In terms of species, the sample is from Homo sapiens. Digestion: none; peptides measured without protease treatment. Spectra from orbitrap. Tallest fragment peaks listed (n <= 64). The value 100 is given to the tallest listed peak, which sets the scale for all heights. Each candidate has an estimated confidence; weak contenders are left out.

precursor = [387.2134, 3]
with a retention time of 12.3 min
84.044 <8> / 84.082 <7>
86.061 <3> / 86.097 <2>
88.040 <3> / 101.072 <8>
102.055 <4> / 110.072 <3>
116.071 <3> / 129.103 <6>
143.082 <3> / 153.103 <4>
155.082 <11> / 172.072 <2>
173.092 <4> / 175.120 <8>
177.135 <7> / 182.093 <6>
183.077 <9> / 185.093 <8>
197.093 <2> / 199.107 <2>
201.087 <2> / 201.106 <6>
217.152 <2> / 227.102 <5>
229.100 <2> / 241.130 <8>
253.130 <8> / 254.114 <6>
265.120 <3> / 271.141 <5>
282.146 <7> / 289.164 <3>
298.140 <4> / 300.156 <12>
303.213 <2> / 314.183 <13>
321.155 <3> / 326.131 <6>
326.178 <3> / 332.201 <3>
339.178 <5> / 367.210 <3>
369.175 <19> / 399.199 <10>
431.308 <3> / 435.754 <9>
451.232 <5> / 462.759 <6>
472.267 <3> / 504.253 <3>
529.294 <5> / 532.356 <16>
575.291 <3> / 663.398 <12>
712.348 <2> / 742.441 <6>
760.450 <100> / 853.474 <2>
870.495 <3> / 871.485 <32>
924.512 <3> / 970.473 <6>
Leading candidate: EAAQPMTKKR, probability 99%
PTMs: none
Monoisotopic mass: 1158.6179 Da
Bonds covered: 7 of 9
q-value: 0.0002
From protein: Melanoma antigen preferentially expressed in tumors (PRAME, P78395)
Position in protein: 150-159
Organism: Homo sapiens
Order not shown by the fragments: E1-A2, A3-Q4
Ions assigned: y6 = 760.450, y7-NH3 = 871.485, y4 = 532.356, y5 = 663.398, y7-H2O^2 = 435.754, b2-H2O = 183.077, y1 = 175.120, imm(Q) = 101.072, imm(E-H2O) = 84.044, imm(K-NH3) = 84.082, y6-H2O = 742.441, internal PM-CO = 201.106, b3-H2O = 254.114, internal AAQ = 271.141, a2 = 173.092, a1 = 102.055, y5^2 = 332.201, y7-H2O = 870.495, internal AA = 143.082, y3 = 431.308, b2 = 201.087, internal PM = 229.100, y2 = 303.213